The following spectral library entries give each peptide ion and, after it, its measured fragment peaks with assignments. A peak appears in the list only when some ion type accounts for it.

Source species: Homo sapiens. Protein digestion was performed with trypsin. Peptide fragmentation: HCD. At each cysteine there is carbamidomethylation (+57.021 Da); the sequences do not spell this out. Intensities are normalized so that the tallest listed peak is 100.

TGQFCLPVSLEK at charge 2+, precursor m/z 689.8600
159.076 ... 20 b2
173.128 ... 3 internal SL-CO
186.087 ... 12 internal GQ
187.107 ... 9 internal VS
197.128 ... 4 internal PV
201.123 ... 9 internal SL
243.134 ... 4 internal LE
258.145 ... 9 y2-H2O
259.139 ... 3 a3
276.156 ... 4 y2
284.160 ... 9 internal PVS
287.134 ... 44 b3
308.106 ... 5 internal FC
389.238 ... 9 y3
434.202 ... 13 b4
476.273 ... 26 y4
526.287 ... 9 internal PVSLE
601.812 ... 20 y10-H2O²⁺
672.393 ... 100 y6
680.844 ... 8 parent-H2O²⁺
785.477 ... 34 y7
945.508 ... 56 y8
1092.576 ... 59 y9
1220.624 ... 4 y10
Reliability: probable